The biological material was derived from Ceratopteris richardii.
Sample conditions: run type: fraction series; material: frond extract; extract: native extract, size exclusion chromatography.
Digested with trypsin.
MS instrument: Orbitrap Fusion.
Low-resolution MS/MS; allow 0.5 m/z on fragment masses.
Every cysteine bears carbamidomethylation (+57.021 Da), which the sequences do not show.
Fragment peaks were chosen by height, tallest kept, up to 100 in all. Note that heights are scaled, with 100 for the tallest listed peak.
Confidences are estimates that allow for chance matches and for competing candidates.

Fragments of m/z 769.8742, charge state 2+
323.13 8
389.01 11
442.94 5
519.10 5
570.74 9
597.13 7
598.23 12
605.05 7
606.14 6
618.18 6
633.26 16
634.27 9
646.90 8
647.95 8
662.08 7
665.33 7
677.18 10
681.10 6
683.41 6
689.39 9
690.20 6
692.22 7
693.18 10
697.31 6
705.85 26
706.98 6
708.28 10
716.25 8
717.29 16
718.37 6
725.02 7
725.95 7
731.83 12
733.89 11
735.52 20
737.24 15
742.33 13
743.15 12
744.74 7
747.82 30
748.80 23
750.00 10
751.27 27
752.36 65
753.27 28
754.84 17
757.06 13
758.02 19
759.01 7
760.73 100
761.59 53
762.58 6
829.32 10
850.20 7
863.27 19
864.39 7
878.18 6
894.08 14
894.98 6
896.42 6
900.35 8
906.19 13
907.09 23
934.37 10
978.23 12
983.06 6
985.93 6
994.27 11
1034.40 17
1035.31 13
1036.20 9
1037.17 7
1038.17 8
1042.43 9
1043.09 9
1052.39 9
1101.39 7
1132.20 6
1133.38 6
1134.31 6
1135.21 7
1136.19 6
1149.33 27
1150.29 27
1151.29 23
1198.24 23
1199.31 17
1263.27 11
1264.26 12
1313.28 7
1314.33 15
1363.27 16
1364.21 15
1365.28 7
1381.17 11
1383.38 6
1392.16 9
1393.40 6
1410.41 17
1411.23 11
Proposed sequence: KPDYTADDMILEK (secure)
Calculated monoisotopic mass: 1537.7334 Da
Precursor error: +0.3 ppm
Share of listed intensity explained: 25%
Bonds covered: 7 of 12
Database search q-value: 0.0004
From protein: NAD-dependent epimerase/dehydratase domain-containing protein (KP509_11G048000, A0A8T2TU57)
Location: 381-393
Measured neutral mass: 1537.734 Da
Residues whose order the peaks leave open: P2-D3, Y4-T5, M9-I10, E12-K13
Peaks accounted for: 323.13 = b3-H2O; 389.01 = y3; 605.05 = b5; 633.26 = y5; 634.27 = y5 13C; 705.85 = y12^2+; 760.73 = precursor-H2O^2+; 863.27 = y7; 864.39 = y7 13C; 878.18 = a8; 906.19 = b8; 934.37 = y8; 1132.20 = b10-H2O; 1133.38 = b10-NH3; 1198.24 = y10; 1199.31 = y10 13C; 1263.27 = b11; 1410.41 = y12; 1411.23 = y12 13C